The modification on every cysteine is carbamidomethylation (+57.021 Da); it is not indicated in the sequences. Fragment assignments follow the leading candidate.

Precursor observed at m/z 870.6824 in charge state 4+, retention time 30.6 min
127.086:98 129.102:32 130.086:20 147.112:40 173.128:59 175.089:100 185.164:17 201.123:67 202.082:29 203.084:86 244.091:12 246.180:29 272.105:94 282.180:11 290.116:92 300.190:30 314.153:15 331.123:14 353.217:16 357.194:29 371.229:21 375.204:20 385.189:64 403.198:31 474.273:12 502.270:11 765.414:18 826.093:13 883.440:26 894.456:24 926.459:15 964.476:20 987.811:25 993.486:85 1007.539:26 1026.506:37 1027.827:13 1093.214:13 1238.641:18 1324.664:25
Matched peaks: 129.102 is y1-H2O; 130.086 is y1-NH3; 147.112 is y1; 173.128 is int. SL-CO; 175.089 is a2; 201.123 is int. SL; 202.082 is int. SN; 203.084 is b2; 244.091 is int. NE; 246.180 is y2; 272.105 is b3-H2O; 282.180 is int. SLV-H2O; 290.116 is b3; 300.190 is int. SLV; 331.123 is int. SNE; 353.217 is int. EKL-H2O; 371.229 is int. EKL; 375.204 is a4; 385.189 is b4-H2O; 403.198 is b4; 474.273 is a5; 502.270 is b5; 765.414 is y7; 826.093 is y21+++; 883.440 is y23+++; 894.456 is y8; 926.459 is y24+++; 964.476 is y25+++; 993.486 is y26+++; 1007.539 is y9; 1026.506 is y27+++; 1093.214 is y29+++; 1238.641 is y21++; 1324.664 is y23++
Possible sequences:
1. AMSLVSNEGDSEQNEIRNLQEKLESTMSLVK (highly likely)
Mods: none | Formula: C143H243N41O55S2 | Monoisotopic mass: 3478.6920 Da | Backbone bonds with an ion: 13 of 30 | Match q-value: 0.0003 | Source protein: Inositol 1,4,5-trisphosphate-gated calcium channel ITPR2 (Itpr2, Q9Z329) | Protein's organism: Mus musculus | Order not shown by the fragments: A1-M2, G9-D10, S11-K22, S25-L29

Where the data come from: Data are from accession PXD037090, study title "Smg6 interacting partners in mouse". Sample origin: Mus musculus. Proteins were cut into peptides with trypsin. Measured on LTQ Orbitrap Elite (HCD).